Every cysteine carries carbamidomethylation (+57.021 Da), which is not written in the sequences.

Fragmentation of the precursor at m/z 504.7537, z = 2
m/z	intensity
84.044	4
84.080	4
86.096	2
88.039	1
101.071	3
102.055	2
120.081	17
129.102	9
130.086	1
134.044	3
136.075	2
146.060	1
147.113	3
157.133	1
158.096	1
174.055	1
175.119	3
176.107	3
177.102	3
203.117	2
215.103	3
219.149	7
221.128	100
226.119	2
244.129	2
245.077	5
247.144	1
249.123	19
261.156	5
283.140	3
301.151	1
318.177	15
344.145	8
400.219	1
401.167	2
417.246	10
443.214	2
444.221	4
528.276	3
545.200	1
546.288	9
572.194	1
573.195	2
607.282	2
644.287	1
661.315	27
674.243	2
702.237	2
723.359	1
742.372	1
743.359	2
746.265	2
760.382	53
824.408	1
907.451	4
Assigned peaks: 147.113 = y1 | 261.156 = y2 | 318.177 = y3 | 417.246 = y4 | 546.288 = y5 | 661.315 = y6 | 760.382 = y7 | 907.451 = y8 | 249.123 = b2 | 129.102 = y1-H2O | 130.086 = y1-NH3 | 244.129 = y2-NH3 | 301.151 = y3-NH3 | 400.219 = y4-NH3 | 528.276 = y5-H2O | 644.287 = y6-NH3 | 742.372 = y7-H2O | 743.359 = y7-NH3 | 221.128 = a2 | 215.103 = int. VD | 219.149 = int. FV-CO | 245.077 = int. DE | 247.144 = int. FV | 344.145 = int. VDE | 401.167 = int. DEVG | 443.214 = int. VDEV | 84.044 = E-H2O immonium | 84.080 = K-NH3 immonium | 88.039 = D immonium | 102.055 = E immonium | 120.081 = F immonium
Call: TFVDEVGNK
ID confidence: 0.99
Lower-ranked matches: none
Molecular formula: C44H69N11O16
Matched intensity: 87%
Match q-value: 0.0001
From protein: Protein COFACTOR ASSEMBLY OF COMPLEX C SUBUNIT B ccb1 (KIW84_033119, A0A9D4Y0G2)
Observed mass: 1007.493 Da
Order taken from the database: none

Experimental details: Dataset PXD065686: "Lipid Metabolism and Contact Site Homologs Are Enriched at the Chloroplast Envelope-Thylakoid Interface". Sample source (organism): Lathyrus oleraceus. Sample conditions: material: chloroplast membrane fraction; extract: sucrose gradient membrane fraction, in-gel tryptic digest. Proteins were digested with trypsin. The measurements were made on Orbitrap Eclipse.